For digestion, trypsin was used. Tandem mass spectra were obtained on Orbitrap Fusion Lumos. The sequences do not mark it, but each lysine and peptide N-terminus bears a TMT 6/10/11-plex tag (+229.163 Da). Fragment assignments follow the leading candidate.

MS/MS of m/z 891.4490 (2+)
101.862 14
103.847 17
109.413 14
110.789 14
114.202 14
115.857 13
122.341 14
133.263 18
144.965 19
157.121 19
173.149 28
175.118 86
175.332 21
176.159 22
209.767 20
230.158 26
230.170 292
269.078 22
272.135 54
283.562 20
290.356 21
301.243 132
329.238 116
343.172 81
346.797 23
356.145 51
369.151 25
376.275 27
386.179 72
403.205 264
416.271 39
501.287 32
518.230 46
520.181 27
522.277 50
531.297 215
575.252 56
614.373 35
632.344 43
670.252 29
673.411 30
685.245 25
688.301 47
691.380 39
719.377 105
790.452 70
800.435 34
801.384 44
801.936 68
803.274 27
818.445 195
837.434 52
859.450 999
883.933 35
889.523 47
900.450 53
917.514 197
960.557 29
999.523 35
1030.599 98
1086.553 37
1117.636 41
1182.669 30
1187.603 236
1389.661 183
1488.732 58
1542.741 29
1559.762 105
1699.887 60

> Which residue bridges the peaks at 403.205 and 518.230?
Gap of 115.025 observed, consistent with residue mass 115.027 for aspartate (D).

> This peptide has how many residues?
Residue count: 14.

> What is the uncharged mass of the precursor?
1780.883 Da; that is (m/z − 1.00728) times 2.

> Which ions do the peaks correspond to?
175.118 → y1+
230.170 → cleaved tag
272.135 → y2-NH3+
301.243 → a1+
329.238 → b1+
386.179 → y3-NH3+
403.205 → y3+
416.271 → b2+
518.230 → y4+
531.297 → b3+
632.344 → b4+
688.301 → y6-CH4SO+
691.380 → a5+
719.377 → b5+
790.452 → a6+
800.435 → b6-H2O+
801.384 → y7-CH4SO+
818.445 → b6+
859.450 → p-CH4SO++
889.523 → a7+
900.450 → y8-CH4SO+
917.514 → b7+
999.523 → y9-CH4SO+
1030.599 → b8+
1086.553 → y10-CH4SO+
1117.636 → b9+
1187.603 → y11-CH4SO+
1389.661 → y13-CH4SO+

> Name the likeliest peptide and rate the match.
{"VSDTSVVLSM[Oxidation]DNNR": "confident, 99%"}

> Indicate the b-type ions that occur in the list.
b1, b2, b3, b4, b5, b6, b7, b8 and b9.

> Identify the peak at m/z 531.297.
m/z 531.297 is identified as b3+, representing the first 3 residues (VSD), charge 1+.